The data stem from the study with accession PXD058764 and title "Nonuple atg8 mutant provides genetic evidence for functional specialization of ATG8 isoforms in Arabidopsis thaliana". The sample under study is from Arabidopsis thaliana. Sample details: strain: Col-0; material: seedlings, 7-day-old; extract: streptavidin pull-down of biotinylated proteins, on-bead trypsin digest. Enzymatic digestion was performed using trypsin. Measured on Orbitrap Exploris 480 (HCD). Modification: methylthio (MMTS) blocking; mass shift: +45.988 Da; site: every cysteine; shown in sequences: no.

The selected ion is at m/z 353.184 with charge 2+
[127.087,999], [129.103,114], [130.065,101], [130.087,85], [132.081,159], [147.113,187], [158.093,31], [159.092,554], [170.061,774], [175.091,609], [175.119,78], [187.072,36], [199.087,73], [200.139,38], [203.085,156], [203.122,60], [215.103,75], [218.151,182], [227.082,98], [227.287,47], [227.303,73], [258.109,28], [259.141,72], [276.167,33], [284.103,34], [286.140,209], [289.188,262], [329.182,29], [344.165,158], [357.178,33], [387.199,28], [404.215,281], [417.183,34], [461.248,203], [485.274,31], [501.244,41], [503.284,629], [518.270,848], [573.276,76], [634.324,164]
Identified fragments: 129.103 = y1-H2O+ | 130.087 = y1-NH3+ | 147.113 = y1+ | 175.091 = a2+ | 200.139 = y2-H2O+ | 203.085 = b2+ | 218.151 = y2+ | 258.109 = internal DAA | 286.140 = internal VDA | 289.188 = y3+ | 357.178 = internal VDAA | 404.215 = y4+ | 417.183 = b4+ | 485.274 = y5-H2O+ | 503.284 = y5+ | 634.324 = y6+
Proposed sequence: AMVDAAK (0.99)
PTMs: none | Elemental formula: C29H52N8O10S | Calculated monoisotopic mass: 704.3527 Da | Explained intensity: 39%